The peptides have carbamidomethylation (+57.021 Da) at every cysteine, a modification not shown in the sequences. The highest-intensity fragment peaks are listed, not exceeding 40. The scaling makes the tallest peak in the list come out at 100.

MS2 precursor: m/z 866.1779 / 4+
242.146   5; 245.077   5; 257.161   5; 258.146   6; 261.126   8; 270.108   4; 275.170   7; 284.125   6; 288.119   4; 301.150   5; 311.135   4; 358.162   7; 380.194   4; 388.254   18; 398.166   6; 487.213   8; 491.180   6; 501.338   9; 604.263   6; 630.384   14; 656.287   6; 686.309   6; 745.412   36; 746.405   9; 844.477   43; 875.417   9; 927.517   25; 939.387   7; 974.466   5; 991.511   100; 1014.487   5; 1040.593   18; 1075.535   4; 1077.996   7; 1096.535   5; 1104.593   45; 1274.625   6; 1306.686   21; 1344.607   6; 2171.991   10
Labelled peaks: y8 991.511, y9 1104.593, y7 844.477, y6 745.412, y8-CH4SO 927.517, y9-CH4SO 1040.593, y3 388.254, y5 630.384, y4 501.338, b5 487.213, int. LM(ox) 261.126, y2 275.170, b20-NH3 2+ 1077.996, int. DEI 358.162, b4-H2O 398.166, int. PDA 284.125, y2-NH3 258.146, b7 686.309, int. M(ox)VDE 491.180, int. TQA 301.150, y2-H2O 257.161, int. ED 245.077, b10 1014.487, b3 288.119, b3-H2O 270.108
Call: GETQAQAQTVLNQFKEDPDAWLM(ox)VDEILQK, 90%
Modifications: oxidation on M23
Theoretical neutral mass: 3460.6821 Da
Error: +0.1 ppm
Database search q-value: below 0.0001
From protein: Importin N-terminal domain-containing protein (SMACR_02502, A0A8S8ZG42)
Precursor neutral mass: 3460.682 Da

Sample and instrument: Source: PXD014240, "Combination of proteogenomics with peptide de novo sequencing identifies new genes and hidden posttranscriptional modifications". Organism(s): Sordaria macrospora. Experimental condition: strain: R19027 (wild type); genotype: wild type; genome: PRJNA391581; material: mycelium; time: 7 days; medium: BMM liquid medium; method: trypsin digestion, pH 8. The protease used was trypsin.